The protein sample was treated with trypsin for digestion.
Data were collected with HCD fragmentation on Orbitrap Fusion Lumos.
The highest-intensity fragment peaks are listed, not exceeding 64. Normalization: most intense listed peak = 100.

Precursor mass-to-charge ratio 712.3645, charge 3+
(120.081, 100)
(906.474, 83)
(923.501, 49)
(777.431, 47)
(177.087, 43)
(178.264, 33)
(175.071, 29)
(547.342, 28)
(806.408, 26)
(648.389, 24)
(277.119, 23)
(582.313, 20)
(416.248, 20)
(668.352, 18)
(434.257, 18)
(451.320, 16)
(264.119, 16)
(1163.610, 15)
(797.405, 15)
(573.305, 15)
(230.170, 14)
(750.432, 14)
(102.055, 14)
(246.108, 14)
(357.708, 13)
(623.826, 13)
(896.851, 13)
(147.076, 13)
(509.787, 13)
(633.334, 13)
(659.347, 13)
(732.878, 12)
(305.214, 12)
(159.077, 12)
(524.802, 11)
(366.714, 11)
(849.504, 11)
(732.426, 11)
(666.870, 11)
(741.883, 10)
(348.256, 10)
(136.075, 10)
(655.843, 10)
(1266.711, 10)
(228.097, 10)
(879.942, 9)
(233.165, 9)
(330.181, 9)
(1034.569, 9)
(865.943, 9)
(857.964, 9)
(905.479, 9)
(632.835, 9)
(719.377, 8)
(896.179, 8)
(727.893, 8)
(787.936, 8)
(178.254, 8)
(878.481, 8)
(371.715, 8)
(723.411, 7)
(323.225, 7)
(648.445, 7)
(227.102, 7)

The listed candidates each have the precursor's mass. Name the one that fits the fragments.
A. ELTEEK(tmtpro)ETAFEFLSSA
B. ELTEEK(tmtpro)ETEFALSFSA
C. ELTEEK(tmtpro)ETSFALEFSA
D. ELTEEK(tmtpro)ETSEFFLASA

(A)

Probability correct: 0.99
Matched peaks:
177.087 → y2
264.119 → y3
1034.569 → b6
1163.610 → b7
582.313 → b7^2+
632.835 → b8^2+
668.352 → b9^2+
741.883 → b10^2+
806.408 → b11^2+
879.942 → b12^2+
159.077 → y2-18
246.108 → y3-18
573.305 → b7-18^2+
623.826 → b8-18^2+
659.347 → b9-18^2+
732.878 → b10-18^2+
797.405 → b11-18^2+
102.055 → a1
120.081 → immonium F
305.214 → cleaved tag
633.334 → b8^2+ isotope